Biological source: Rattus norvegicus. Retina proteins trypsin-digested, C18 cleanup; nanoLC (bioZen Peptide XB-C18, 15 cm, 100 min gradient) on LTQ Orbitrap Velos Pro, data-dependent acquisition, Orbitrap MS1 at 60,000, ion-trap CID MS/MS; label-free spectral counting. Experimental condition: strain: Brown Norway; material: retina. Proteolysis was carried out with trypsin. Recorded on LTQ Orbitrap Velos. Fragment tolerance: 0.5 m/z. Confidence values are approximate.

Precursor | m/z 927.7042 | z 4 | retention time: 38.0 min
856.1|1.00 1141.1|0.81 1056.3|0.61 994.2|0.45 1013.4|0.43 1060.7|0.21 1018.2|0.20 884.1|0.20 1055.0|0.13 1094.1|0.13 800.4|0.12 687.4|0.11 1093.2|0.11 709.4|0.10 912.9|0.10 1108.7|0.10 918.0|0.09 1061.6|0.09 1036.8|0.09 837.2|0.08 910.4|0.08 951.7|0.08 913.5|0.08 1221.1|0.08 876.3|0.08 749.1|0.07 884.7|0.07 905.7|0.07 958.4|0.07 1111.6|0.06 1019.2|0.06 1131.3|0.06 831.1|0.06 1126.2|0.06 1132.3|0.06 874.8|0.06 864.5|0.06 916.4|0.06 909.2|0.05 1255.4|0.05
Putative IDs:
  SSLPSAGAPDAEFNPNTDHTR[Deamidated]DNAQSLILPQLSSR (less likely, 5%)
  SSLPSAGAPDAEFNPNTDHTRDN[Deamidated]AQSLILPQLSSR (less likely, 5%)
  SSLPSAGAPDAEFN[Deamidated]PNTDHTRDNAQSLILPQLSSR (less likely, 5%)
  SSLPSAGAPDAEFNPN[Deamidated]TDHTRDNAQSLILPQLSSR (less likely, 5%)
  anything else (more likely than not, 80%)
Same sequence; the site is what is uncertain.
Precursor neutral mass: 3706.788 Da
Ions assigned under the best match:
687.4 → y6
800.4 → y7
913.5 → y8
1013.4 → y27^3
1056.3 → y29^3
1108.7 → y31^3
1141.1 → y32^3